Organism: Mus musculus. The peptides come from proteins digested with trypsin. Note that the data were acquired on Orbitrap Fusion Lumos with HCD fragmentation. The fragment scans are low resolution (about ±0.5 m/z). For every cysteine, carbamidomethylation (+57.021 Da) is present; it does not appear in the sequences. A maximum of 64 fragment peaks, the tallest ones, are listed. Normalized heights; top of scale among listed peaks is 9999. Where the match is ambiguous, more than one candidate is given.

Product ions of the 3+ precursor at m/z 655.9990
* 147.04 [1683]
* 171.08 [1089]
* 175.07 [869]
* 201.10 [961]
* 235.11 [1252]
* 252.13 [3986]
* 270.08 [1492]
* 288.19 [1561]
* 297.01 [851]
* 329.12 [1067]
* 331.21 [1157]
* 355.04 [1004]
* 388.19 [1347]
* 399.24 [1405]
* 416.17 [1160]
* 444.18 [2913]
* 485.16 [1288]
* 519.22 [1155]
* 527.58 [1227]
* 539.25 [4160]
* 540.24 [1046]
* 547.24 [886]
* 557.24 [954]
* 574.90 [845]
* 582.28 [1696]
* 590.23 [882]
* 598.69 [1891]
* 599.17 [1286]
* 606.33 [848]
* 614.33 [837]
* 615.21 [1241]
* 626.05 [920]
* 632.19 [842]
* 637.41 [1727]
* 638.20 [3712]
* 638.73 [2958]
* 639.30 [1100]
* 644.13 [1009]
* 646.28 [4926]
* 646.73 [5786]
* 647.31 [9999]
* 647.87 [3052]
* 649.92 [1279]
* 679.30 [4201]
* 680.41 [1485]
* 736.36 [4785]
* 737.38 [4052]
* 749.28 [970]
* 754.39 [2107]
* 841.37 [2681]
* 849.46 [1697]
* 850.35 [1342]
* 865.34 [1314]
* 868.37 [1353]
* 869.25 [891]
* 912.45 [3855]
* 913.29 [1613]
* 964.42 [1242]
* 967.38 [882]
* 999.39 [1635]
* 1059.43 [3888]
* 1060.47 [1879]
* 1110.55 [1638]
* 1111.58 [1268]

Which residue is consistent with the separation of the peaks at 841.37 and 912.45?
Here the gap is 71.08, a match for alanine (A) with its residue mass of 71.04.

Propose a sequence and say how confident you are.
{"VASVHVDCVSASSQPLGPR": 0.99}

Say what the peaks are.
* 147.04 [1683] [n/a]
* 171.08 [1089] [b2]
* 175.07 [869] [y1]
* 201.10 [961] [n/a]
* 235.11 [1252] [n/a]
* 252.13 [3986] [n/a]
* 270.08 [1492] [y5²⁺]
* 288.19 [1561] [n/a]
* 297.01 [851] [b6²⁺]
* 329.12 [1067] [y3]
* 331.21 [1157] [n/a]
* 355.04 [1004] [n/a]
* 388.19 [1347] [n/a]
* 399.24 [1405] [n/a]
* 416.17 [1160] [n/a]
* 444.18 [2913] [n/a]
* 485.16 [1288] [n/a]
* 519.22 [1155] [n/a]
* 527.58 [1227] [n/a]
* 539.25 [4160] [y5]
* 540.24 [1046] [y5+i]
* 547.24 [886] [n/a]
* 557.24 [954] [n/a]
* 574.90 [845] [n/a]
* 582.28 [1696] [n/a]
* 590.23 [882] [n/a]
* 598.69 [1891] [n/a]
* 599.17 [1286] [n/a]
* 606.33 [848] [n/a]
* 614.33 [837] [n/a]
* 615.21 [1241] [n/a]
* 626.05 [920] [n/a]
* 632.19 [842] [n/a]
* 637.41 [1727] [n/a]
* 638.20 [3712] [n/a]
* 638.73 [2958] [n/a]
* 639.30 [1100] [n/a]
* 644.13 [1009] [n/a]
* 646.28 [4926] [n/a]
* 646.73 [5786] [n/a]
* 647.31 [9999] [n/a]
* 647.87 [3052] [n/a]
* 649.92 [1279] [n/a]
* 679.30 [4201] [n/a]
* 680.41 [1485] [n/a]
* 736.36 [4785] [n/a]
* 737.38 [4052] [n/a]
* 749.28 [970] [n/a]
* 754.39 [2107] [y7]
* 841.37 [2681] [y8]
* 849.46 [1697] [n/a]
* 850.35 [1342] [n/a]
* 865.34 [1314] [n/a]
* 868.37 [1353] [b8]
* 869.25 [891] [b8+i]
* 912.45 [3855] [y9]
* 913.29 [1613] [y9+i]
* 964.42 [1242] [n/a]
* 967.38 [882] [b9]
* 999.39 [1635] [y10]
* 1059.43 [3888] [n/a]
* 1060.47 [1879] [n/a]
* 1110.55 [1638] [n/a]
* 1111.58 [1268] [n/a]

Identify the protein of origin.
Collagen alpha-1(XVI) chain (Col16a1, Q8BLX7), residues 179 to 197.